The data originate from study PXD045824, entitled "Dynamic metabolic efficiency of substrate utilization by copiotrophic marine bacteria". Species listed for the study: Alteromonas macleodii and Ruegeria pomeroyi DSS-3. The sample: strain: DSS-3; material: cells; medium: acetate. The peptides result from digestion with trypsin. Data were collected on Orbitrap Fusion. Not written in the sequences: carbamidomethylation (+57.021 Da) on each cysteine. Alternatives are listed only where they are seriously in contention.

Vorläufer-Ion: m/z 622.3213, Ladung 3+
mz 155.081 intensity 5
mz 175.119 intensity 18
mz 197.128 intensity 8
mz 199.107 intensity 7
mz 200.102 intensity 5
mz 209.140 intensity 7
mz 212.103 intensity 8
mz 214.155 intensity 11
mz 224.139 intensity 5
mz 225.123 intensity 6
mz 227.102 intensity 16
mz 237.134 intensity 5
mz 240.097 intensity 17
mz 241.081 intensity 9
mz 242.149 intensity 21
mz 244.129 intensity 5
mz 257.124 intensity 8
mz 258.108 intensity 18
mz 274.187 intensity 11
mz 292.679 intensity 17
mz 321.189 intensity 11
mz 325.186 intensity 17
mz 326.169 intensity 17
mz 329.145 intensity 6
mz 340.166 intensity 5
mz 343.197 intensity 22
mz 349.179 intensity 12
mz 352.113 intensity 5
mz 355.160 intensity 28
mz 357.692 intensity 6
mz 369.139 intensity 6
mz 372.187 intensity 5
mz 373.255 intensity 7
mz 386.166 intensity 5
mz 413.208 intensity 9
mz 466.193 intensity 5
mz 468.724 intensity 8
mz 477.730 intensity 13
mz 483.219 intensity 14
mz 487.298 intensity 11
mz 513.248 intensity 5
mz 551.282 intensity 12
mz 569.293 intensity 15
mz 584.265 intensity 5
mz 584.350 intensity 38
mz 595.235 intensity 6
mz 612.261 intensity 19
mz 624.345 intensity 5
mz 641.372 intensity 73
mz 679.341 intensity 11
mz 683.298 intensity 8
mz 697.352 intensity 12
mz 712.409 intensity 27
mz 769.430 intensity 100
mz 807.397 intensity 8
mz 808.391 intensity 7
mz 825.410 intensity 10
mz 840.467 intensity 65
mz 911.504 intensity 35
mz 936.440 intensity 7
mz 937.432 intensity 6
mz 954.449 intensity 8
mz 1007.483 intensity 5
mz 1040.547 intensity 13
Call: QLTPEQQEAAGAGPNVVR
Assignment confidence: 99%
Chemical formula: C78H129N25O28
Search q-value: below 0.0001
From protein: O-acetylhomoserine aminocarboxypropyltransferase (SPO1431, Q5LTI3)
Organism: Ruegeria pomeroyi
Neutral mass: 1863.942 Da
Order not shown by the fragments: Q1-L2, P4-E5
Fragment ions:
mz 155.081 intensity 5 [GP internal]
mz 175.119 intensity 18 [y_1]
mz 197.128 intensity 8 [?]
mz 199.107 intensity 7 [TP internal]
mz 200.102 intensity 5 [AAG internal]
mz 209.140 intensity 7 [?]
mz 212.103 intensity 8 [PN internal]
mz 214.155 intensity 11 [a_2]
mz 224.139 intensity 5 [b_2-18]
mz 225.123 intensity 6 [b_2-17]
mz 227.102 intensity 16 [PE internal]
mz 237.134 intensity 5 [?]
mz 240.097 intensity 17 [EQ-18 internal]
mz 241.081 intensity 9 [?]
mz 242.149 intensity 21 [b_2]
mz 244.129 intensity 5 [?]
mz 257.124 intensity 8 [QQ internal]
mz 258.108 intensity 18 [EQ internal]
mz 274.187 intensity 11 [y_2]
mz 292.679 intensity 17 [y_5^2]
mz 321.189 intensity 11 [y_6^2]
mz 325.186 intensity 17 [b_3-18]
mz 326.169 intensity 17 [b_3-17]
mz 329.145 intensity 6 [QEA internal]
mz 340.166 intensity 5 [?]
mz 343.197 intensity 22 [b_3]
mz 349.179 intensity 12 [?]
mz 352.113 intensity 5 [?]
mz 355.160 intensity 28 [PEQ internal]
mz 357.692 intensity 6 [?]
mz 369.139 intensity 6 [?]
mz 372.187 intensity 5 [?]
mz 373.255 intensity 7 [y_3]
mz 386.166 intensity 5 [EQQ internal]
mz 413.208 intensity 9 [?]
mz 466.193 intensity 5 [?]
mz 468.724 intensity 8 [?]
mz 477.730 intensity 13 [?]
mz 483.219 intensity 14 [PEQQ internal]
mz 487.298 intensity 11 [y_4]
mz 513.248 intensity 5 [?]
mz 551.282 intensity 12 [b_5-18]
mz 569.293 intensity 15 [b_5]
mz 584.265 intensity 5 [?]
mz 584.350 intensity 38 [y_5]
mz 595.235 intensity 6 [?]
mz 612.261 intensity 19 [PEQQE internal]
mz 624.345 intensity 5 [y_6-17]
mz 641.372 intensity 73 [y_6]
mz 679.341 intensity 11 [b_6-18]
mz 683.298 intensity 8 [PEQQEA internal]
mz 697.352 intensity 12 [b_6]
mz 712.409 intensity 27 [y_7]
mz 769.430 intensity 100 [y_8]
mz 807.397 intensity 8 [b_7-18]
mz 808.391 intensity 7 [?]
mz 825.410 intensity 10 [b_7]
mz 840.467 intensity 65 [y_9]
mz 911.504 intensity 35 [y_10]
mz 936.440 intensity 7 [b_8-18]
mz 937.432 intensity 6 [b_8-17]
mz 954.449 intensity 8 [b_8]
mz 1007.483 intensity 5 [b_9-18]
mz 1040.547 intensity 13 [y_11]